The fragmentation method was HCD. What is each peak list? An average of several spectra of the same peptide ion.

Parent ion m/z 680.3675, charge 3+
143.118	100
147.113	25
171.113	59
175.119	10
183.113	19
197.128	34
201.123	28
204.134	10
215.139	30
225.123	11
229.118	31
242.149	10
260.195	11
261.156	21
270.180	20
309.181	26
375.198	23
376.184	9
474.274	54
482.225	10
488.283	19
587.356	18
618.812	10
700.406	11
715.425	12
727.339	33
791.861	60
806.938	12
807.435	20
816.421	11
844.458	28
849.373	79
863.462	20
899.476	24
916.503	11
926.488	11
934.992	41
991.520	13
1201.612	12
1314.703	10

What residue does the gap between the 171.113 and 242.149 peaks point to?
It works out to 71.036, which fits alanine (A) (residue mass 71.037).

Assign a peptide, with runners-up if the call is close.
AVAGQANLLDKDNQIINGGK
Chance of being right: 99%

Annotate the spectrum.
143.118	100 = a2
147.113	25 = y1
171.113	59 = b2
175.119	10 = n/a
183.113	19 = n/a
197.128	34 = n/a
201.123	28 = n/a
204.134	10 = y2
215.139	30 = n/a
225.123	11 = n/a
229.118	31 = n/a
242.149	10 = b3
260.195	11 = n/a
261.156	21 = y3
270.180	20 = n/a
309.181	26 = n/a
375.198	23 = y4
376.184	9 = n/a
474.274	54 = n/a
482.225	10 = n/a
488.283	19 = y5
587.356	18 = n/a
618.812	10 = n/a
700.406	11 = n/a
715.425	12 = n/a
727.339	33 = n/a
791.861	60 = n/a
806.938	12 = y15²⁺
807.435	20 = y15²⁺ iso1
816.421	11 = n/a
844.458	28 = n/a
849.373	79 = n/a
863.462	20 = n/a
899.476	24 = y17²⁺
916.503	11 = n/a
926.488	11 = y18-NH3²⁺
934.992	41 = y18²⁺
991.520	13 = n/a
1201.612	12 = y11
1314.703	10 = y12

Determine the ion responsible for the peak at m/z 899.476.
m/z: 899.476 | Ion: y17²⁺ | Description: the last 17 residues (GQANLLDKDNQIINGGK), charge 2+

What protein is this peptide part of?
Guanine/hypoxanthine permease GhxQ (ghxQ, Q46817), residues 284 to 303.

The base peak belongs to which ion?
Identity of m/z 143.118: a2 - the first 2 residues (AV), charge 1+, minus CO.

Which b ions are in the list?
b2 and b3.